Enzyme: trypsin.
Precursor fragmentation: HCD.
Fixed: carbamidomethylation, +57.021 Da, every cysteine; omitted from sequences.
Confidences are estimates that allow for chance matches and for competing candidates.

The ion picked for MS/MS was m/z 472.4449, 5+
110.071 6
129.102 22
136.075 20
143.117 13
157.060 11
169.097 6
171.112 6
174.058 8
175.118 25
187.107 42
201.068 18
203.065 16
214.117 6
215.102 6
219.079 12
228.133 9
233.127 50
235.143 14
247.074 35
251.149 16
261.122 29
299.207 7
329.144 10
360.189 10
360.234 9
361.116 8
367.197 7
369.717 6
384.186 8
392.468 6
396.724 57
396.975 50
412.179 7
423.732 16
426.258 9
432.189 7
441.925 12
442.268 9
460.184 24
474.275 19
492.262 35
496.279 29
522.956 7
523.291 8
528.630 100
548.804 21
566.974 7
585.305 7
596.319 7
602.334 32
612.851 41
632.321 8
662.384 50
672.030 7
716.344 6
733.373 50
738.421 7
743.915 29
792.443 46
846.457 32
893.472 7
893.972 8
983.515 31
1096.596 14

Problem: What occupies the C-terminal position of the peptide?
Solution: Arginine (R).

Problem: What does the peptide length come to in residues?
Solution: Its length is 21 residues.

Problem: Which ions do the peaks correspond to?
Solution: Imm-H at 110.071 | Imm-Y at 136.075 | int(GL-CO) at 143.117 | int(GL) at 171.112 | y1 at 175.118 | int(DV-CO) at 187.107 | int(SD) at 203.065 | int(VGG) at 214.117 | int(DV) at 215.102 | a2 at 219.079 | int(GGL) at 228.133 | int(PY-CO) at 233.127 | b2 at 247.074 | int(IH) at 251.149 | int(PY) at 261.122 | int(DVGG) at 329.144 | int(PYV) at 360.189 | y3 at 360.234 | y7^2 at 423.732 | a5 at 432.189 | y11^3 at 441.925 | b5 at 460.184 | y4 at 474.275 | y8^2 at 492.262 | y12^3 at 496.279 | y13^3 at 528.630 | y9^2 at 548.804 | y14^3 at 566.974 | y5-NH3 at 585.305 | y5 at 602.334 | y10^2 at 612.851 | y11^2 at 662.384 | y6-NH3 at 716.344 | y6 at 733.373 | int(PYVKIH) at 738.421 | y12^2 at 743.915 | y13^2 at 792.443 | y7 at 846.457 | y15^2 at 893.472 | y15^2 iso1 at 893.972 | y8 at 983.515 | y9 at 1096.596

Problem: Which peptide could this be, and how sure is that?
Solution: MDVGGLSDPYVKIHLMQNGKR - 0.99